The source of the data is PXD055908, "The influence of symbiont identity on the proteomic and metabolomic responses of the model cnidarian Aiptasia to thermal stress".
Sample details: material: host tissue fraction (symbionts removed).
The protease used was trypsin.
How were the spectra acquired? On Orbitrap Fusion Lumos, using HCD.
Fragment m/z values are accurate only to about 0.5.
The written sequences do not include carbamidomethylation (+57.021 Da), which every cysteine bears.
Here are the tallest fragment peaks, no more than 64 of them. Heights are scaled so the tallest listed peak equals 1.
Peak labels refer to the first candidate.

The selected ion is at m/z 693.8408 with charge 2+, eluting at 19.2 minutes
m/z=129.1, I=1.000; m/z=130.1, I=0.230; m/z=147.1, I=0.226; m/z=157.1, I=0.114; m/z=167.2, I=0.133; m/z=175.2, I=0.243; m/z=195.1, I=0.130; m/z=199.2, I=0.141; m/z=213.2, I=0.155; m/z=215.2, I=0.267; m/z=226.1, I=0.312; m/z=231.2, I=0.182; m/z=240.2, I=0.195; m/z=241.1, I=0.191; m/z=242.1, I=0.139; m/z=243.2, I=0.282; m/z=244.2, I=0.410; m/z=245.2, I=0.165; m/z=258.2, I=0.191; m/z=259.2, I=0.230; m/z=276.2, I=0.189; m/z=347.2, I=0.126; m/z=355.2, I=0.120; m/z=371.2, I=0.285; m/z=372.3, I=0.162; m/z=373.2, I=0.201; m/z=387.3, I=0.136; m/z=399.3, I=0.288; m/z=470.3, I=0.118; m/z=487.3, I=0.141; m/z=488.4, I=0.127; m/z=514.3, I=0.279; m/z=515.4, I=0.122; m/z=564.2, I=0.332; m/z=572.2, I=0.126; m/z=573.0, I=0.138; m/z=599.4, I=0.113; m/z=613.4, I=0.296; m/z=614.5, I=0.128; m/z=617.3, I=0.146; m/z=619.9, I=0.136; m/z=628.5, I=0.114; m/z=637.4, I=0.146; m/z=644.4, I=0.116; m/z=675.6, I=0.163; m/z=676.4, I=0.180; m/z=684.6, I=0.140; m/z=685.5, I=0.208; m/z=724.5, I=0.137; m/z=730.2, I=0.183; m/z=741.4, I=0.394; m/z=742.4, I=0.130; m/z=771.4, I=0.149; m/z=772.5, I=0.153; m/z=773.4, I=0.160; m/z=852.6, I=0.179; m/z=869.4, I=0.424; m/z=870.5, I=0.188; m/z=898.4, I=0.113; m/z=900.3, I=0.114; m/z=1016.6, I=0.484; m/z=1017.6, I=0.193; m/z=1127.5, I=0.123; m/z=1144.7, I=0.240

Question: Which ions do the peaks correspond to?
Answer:
- y1 +R, 175.2
- y3 +SH, 399.3
- y4 +D, 514.3
- y5 +V, 613.4
- y6 +Q, 741.4
- y7 +Q, 869.4
- y8 +F, 1016.6
- y9 +Q, 1144.7
- y9++, 573.0
- y10++ +E, 637.4
- b2 +IE, 243.2
- b3 +Q, 371.2
- y1-H2O, 157.1
- y9-NH3, 1127.5
- a2, 215.2
- y4 M+1, 515.4
- y5 M+1, 614.5
- y6 M+1, 742.4
- y7 M+1, 870.5
- y8 M+1, 1017.6

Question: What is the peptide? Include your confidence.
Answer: IEQFQQVDSHR
ID confidence: secure, 99%

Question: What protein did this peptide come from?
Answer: Kinectin-like (A0A913YVC4), residues 411 to 421.

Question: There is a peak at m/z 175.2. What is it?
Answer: The annotation at m/z 175.2 is y1, which stands for the last residue (R), charge 1+.

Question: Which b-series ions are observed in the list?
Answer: b2 and b3.

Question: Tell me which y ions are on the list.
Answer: y1, y3, y4, y5, y6, y7, y8, y9 and y10.